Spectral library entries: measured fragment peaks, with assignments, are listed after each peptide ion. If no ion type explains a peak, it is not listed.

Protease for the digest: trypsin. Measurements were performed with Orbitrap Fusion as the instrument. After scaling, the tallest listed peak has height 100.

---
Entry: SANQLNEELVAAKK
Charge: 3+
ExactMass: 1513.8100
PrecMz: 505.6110
mz_values: [131.0810,678.8758,417.2809,516.3491,159.0758,629.4330,1001.5558,243.1080,557.8259,670.3621,129.1017,613.3425,1114.6378,758.4738,501.2841,887.5173,612.8491,346.2440,275.2070,356.1916,401.1776,621.8536,147.1122,714.3948,200.1388,705.8802,315.2200,373.1361]
intensity_values: [100,74,63,59,50,45,45,42,41,34,33,32,31,28,25,21,20,16,16,14,13,12,12,11,10,9,9,8]
label: ["a2+","y12++","y4+","y5+","b2+","y6+","y9+","NQ internal","y10++","y12-NH3++","y1-H2O+","y11-NH3++","y10+","y7+","y9++","y8+","y11-H2O++","y3+","y2+","NQL internal","b4+","y11++","y1+","y13++","AK internal","y13-NH3++","y6++","NEE internal"]
Estimated probability: 0.99

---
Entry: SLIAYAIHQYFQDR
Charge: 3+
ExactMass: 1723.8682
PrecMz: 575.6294
mz_values: [173.1280,762.8872,706.3447,670.8259,993.4579,201.1231,856.3989,497.2326,728.3408,589.2962,306.1447,175.1190,419.2306,157.1331,1106.5375,314.2075,565.2763,235.1072,185.1282,553.7729,348.1953,357.2513,754.3652,1177.5737,207.1142,290.1465,418.2054,266.1256,385.2420,569.9533]
intensity_values: [100,76,74,52,43,36,35,30,24,21,13,12,11,11,11,10,9,8,8,7,6,6,6,6,5,4,4,4,4,4]
label: ["a2+","y12++","y11++","y10++","y7+","b2+","y6+","y7++","y5+","y9++","AYA internal","y1+","IAYA internal","IA-CO internal","y8+","b3+","y4+","AY internal","IA internal","y8++","IAY internal","a4+","y12-NH3++","y9+","AY-CO internal","y2+","y3+","HQ internal","b4+","p-NH3+++"]
Estimated probability: 0.99